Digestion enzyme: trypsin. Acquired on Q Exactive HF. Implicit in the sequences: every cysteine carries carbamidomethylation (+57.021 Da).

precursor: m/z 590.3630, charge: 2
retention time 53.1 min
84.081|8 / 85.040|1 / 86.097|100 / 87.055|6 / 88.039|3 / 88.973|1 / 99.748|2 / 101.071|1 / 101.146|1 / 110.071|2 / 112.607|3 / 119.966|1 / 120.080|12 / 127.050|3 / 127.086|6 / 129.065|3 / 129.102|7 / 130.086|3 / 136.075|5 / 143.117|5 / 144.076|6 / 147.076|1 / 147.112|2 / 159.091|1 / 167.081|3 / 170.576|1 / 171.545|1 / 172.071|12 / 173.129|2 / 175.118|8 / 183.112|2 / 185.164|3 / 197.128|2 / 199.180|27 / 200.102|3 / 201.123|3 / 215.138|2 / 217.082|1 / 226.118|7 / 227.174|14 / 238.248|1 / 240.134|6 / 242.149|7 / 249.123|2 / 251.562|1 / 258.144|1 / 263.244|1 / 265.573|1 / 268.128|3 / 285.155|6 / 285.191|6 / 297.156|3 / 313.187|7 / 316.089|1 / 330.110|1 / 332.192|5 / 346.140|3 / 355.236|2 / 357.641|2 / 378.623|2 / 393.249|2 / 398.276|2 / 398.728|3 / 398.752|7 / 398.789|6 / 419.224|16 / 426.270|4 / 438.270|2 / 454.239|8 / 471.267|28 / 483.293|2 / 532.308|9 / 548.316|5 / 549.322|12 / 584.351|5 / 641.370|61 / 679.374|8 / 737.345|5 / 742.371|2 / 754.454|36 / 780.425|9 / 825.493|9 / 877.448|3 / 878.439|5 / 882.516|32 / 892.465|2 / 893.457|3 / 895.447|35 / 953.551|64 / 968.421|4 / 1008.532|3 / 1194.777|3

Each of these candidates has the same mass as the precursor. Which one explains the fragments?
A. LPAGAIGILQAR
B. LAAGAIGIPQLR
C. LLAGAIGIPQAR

C
Count of matched b and y ions: 1 for A, 3 for B and 11 for C.

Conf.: 99%
Matched peaks:
* 86.097 = L/I immonium
* 101.071 = Q immonium
* 129.065 = AG internal
* 175.118 = y1
* 199.180 = a2
* 200.102 = QA internal
* 226.118 = PQ internal
* 227.174 = b2
* 242.149 = LAG internal
* 297.156 = PQA internal
* 313.187 = LAGA internal
* 355.236 = b4
* 398.276 = a5
* 426.270 = b5
* 454.239 = y4-NH3
* 471.267 = y4
* 584.351 = y5
* 641.370 = y6
* 754.454 = y7
* 825.493 = y8
* 882.516 = y9
* 953.551 = y10
Likely interfering peptide: NGLDTFLSGQK (2+, m/z 590.30): y1 147.112, b2 172.071, b3 285.155, y3 332.192, y4 419.224, y5 532.308, y6 679.374, y7 780.425, y8 895.447, y9 1008.532